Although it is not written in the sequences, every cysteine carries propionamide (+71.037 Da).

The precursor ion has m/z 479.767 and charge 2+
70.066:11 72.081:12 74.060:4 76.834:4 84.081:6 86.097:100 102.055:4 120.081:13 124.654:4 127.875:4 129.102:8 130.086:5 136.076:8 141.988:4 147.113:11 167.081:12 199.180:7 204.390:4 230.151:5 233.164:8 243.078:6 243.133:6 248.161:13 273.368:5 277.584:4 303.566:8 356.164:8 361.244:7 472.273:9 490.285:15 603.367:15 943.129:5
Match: (pyro)-QMLLELTK
Confidence in the match: 99%
Modifications: cyclisation to pyroglutamate on the N-terminus; Intensity explained: 66%; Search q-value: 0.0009; Organism: Bos taurus; Residues the ladder does not order: Q1-M2
Peak labels:
| m/z | ion |
|---|---|
| 74.060 | imm T |
| 84.081 | imm K-NH3 |
| 86.097 | imm L/I |
| 102.055 | imm E |
| 129.102 | y(1)-H2O |
| 130.086 | y(1)-NH3 |
| 147.113 | y(1) |
| 230.151 | y(2)-H2O |
| 243.078 | b(2) |
| 243.133 | internal-LE |
| 248.161 | y(2) |
| 356.164 | b(3) |
| 361.244 | y(3) |
| 472.273 | y(4)-H2O |
| 490.285 | y(4) |
| 603.367 | y(5) |

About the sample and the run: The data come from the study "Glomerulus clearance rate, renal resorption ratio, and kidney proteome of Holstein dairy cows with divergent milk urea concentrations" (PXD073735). Material from Bos taurus was analysed. Experimental condition: strain: German Holstein; material: kidney cortex and medulla; medium: total mixed ration, 15% crude protein. Peptides were generated by digestion with trypsin. Data were collected on Q Exactive HF.